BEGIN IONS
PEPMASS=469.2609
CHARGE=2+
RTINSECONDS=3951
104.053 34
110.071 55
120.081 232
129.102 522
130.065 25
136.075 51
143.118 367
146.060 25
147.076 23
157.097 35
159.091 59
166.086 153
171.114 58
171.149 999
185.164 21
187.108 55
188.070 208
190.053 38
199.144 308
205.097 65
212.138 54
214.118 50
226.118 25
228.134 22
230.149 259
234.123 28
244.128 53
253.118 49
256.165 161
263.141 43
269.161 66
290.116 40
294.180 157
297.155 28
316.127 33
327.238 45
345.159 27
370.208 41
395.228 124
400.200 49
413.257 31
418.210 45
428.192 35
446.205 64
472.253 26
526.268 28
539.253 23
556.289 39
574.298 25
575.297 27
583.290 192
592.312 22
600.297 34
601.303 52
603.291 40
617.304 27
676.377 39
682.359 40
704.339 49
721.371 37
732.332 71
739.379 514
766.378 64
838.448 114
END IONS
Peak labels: 166.09 -> y1, 294.18 -> y2, 395.23 -> y3, 526.27 -> y4, 583.29 -> y5, 682.36 -> y6, 739.38 -> y7, 838.45 -> y8, 199.14 -> b2, 256.17 -> b3, 721.37 -> y7-H2O, 171.15 -> a2, 129.10 -> VG-CO internal, 157.10 -> VG internal, 212.14 -> TK-H2O internal, 214.12 -> GVG internal, 230.15 -> TK internal, 290.12 -> GMT internal, 345.16 -> GVGM internal, 418.21 -> GMTK internal, 104.05 -> immonium M, 120.08 -> immonium F
Interpretation: VVGVGMTKF
ID confidence: 99%
Alternatives: none found
PTMs: none; Chemical formula: C43H72N10O11S; Precursor mass error: -3.2 ppm; Cleavages seen: 8 of 8; From protein: Sterol carrier protein 2 (SCP2, P22307); Position in protein: 16-24; Taxon: Homo sapiens; Order taken from the database: none

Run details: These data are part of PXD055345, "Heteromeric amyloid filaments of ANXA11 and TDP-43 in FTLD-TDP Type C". The sample was taken from Homo sapiens. Experimental condition: material: prefrontal cortex, sarkosyl-insoluble filament extract; clinical group: FTLD-TDP type C; extract: sarkosyl-insoluble, chymotrypsin digest; fraction: 1. Protease: chymotrypsin. Peptides were fragmented with HCD and the spectra were recorded on Q Exactive Plus.